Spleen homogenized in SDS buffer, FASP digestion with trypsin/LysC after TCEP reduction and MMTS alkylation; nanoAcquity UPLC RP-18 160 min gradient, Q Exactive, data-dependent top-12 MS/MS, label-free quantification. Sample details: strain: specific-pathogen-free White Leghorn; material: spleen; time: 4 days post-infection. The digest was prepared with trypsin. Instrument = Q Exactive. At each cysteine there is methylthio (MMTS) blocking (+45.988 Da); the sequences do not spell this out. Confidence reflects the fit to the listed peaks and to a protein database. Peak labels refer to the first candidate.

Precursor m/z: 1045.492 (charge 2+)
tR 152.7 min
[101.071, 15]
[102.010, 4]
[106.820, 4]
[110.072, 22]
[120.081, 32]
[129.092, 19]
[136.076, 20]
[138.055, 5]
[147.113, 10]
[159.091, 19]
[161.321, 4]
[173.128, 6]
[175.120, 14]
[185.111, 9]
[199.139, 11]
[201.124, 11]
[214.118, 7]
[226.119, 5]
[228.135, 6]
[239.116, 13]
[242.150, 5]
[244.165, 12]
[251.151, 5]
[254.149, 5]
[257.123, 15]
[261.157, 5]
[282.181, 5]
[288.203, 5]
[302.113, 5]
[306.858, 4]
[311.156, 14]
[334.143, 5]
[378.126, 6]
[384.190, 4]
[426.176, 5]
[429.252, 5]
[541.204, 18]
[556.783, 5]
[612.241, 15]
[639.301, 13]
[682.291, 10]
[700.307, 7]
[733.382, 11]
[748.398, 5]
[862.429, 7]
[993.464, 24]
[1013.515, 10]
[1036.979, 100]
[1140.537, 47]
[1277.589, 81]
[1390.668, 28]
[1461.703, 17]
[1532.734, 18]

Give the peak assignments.
175.120 is y1; 733.382 is y6; 862.429 is y7; 993.464 is y8; 1140.537 is y9; 1277.589 is y10; 639.301 is y10^2; 1390.668 is y11; 1461.703 is y12; 1532.734 is y13; 257.123 is b2; 700.307 is b6; 239.116 is b2-H2O; 426.176 is b3-NH3; 541.204 is b4-NH3; 612.241 is b5-NH3; 682.291 is b6-H2O; 101.071 is a1; 1036.979 is precursor-NH3^2; 242.150 is internal-LQ; 251.151 is internal-IH; 302.113 is internal-WD; 110.072 is imm. H; 120.081 is imm. F; 159.091 is imm. W

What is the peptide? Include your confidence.
QQWDAAIHFMEETLQSR [very high, 99%]

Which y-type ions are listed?
y1, y6, y7, y8, y9, y10, y11, y12 and y13.

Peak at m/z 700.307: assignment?
The peak at m/z 700.307 is b6: the first 6 residues (QQWDAA), charge 1+.

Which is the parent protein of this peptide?
Dynamin-like GTPase OPA1, mitochondrial (OPA1, Q5F499), residues 756 to 772.

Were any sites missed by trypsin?
Zero.